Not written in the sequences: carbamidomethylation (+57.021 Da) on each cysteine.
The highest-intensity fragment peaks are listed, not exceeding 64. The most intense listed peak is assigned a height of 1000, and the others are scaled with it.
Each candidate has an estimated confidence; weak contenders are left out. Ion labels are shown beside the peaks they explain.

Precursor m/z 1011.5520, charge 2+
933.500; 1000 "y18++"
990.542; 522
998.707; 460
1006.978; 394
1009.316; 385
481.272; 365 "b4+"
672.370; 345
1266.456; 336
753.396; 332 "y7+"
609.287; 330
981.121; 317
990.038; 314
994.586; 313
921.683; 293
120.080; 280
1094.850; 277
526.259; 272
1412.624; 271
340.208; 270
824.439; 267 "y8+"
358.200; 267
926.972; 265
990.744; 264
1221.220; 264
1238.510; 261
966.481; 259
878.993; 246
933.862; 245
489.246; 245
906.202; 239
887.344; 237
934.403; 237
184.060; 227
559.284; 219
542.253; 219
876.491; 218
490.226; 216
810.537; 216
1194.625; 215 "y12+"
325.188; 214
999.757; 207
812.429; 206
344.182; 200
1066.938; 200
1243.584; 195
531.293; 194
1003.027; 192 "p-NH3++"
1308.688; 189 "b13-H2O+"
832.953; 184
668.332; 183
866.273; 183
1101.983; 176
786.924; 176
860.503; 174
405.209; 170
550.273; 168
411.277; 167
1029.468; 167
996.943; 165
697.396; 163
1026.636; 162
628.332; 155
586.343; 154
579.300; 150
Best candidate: [+43.0058]-IPNIYAIGDVVAGPMLAHK (40%)
Neutral mass: 2021.089 Da

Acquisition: Species sampled: Homo sapiens. Sample details: strain: HepaRG; material: differentiated HepaRG cells. Cleavage enzyme: trypsin. The instrument in this experiment was 6550 iFunnel Q-TOF LC/MS.